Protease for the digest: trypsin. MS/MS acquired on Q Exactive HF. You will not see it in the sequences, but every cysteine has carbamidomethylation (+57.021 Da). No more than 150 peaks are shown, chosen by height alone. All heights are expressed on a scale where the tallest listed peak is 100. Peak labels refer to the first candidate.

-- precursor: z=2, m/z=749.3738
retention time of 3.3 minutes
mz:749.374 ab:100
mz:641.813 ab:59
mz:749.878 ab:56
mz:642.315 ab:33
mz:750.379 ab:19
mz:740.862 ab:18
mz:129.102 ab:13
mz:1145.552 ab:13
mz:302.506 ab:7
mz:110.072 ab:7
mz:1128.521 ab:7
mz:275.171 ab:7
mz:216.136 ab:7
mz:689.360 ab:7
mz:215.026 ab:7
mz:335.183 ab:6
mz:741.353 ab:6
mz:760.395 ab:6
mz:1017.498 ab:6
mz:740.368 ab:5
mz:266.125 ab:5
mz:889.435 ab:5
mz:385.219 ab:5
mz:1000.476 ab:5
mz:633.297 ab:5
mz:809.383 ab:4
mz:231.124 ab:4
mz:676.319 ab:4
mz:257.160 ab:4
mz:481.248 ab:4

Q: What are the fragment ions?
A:
* 275.171 = y2
* 689.360 = y6
* 760.395 = y7
* 889.435 = y8
* 1017.498 = y9
* 1145.552 = y10
* 641.813 = y11^2+
* 216.136 = b2
* 481.248 = b4
* 809.383 = b7
* 676.319 = b12^2+
* 129.102 = y1-H2O
* 257.160 = y2-H2O
* 385.219 = y3-H2O
* 1000.476 = y9-NH3
* 1128.521 = y10-NH3
* 633.297 = y11-NH3^2+
* 335.183 = b3-H2O
* 740.368 = precursor-H2O^2+
* 740.862 = precursor-NH3^2+
* 749.374 = precursor^2+
* 266.125 = internal HQ
* 110.072 = imm. H
* 642.315 = y11^2+ isotope
* 749.878 = precursor^2+ isotope
* 750.379 = precursor^2+ 2nd isotope

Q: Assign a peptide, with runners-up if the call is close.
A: SKHQQEAGQTQQK
Reliability: high
Other possibilities: none close

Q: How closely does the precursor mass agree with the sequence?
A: -0.1 ppm, based on a calculated m/z of 749.3739.